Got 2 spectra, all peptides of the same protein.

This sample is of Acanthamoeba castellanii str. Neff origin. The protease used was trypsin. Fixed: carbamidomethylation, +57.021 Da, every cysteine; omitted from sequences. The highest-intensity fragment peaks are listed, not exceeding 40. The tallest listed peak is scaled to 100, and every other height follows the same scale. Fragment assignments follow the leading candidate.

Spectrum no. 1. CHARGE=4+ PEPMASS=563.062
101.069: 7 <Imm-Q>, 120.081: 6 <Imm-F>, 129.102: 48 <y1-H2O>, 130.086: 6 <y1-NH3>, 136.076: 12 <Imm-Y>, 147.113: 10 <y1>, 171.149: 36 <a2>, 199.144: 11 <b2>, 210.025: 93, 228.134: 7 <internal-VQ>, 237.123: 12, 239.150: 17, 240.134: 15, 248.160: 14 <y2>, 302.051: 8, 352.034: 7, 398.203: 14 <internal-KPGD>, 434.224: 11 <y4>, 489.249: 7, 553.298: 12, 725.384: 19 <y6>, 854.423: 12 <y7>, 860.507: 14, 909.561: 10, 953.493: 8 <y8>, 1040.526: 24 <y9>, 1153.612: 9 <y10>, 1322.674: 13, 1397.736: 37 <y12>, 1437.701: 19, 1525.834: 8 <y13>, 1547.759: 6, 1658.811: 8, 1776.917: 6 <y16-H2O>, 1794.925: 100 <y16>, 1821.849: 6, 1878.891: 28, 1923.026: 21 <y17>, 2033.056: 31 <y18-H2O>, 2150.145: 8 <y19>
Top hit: VVQKPGDKPFISVEYKGETK
Probability correct: 0.99

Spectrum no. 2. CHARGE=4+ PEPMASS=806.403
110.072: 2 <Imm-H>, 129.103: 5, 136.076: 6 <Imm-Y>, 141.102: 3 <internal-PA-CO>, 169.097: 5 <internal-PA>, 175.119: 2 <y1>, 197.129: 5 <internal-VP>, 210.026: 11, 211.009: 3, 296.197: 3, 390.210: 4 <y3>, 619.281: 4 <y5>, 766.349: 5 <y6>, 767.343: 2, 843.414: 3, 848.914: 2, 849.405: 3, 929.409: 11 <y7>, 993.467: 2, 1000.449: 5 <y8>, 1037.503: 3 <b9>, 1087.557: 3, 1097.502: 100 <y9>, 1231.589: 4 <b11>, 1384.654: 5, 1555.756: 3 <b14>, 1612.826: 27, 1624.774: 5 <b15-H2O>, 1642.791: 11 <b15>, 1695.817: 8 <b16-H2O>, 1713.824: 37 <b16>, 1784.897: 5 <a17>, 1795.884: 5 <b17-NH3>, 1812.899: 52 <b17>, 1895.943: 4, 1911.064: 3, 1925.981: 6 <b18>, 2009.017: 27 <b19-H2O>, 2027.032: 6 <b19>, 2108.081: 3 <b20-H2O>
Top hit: MKETAEAYLGHPINSAVITVPAYFNDSQR
Probability correct: 0.98

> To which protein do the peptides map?
High molecular weight heat shock protein (ACA1_387860, L8GG56).

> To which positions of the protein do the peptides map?
VVQKPGDKPFISVEYKGETK (94-113), MKETAEAYLGHPINSAVITVPAYFNDSQR (128-156).

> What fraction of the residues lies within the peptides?
Coverage by residue: 49 of 666 (7%).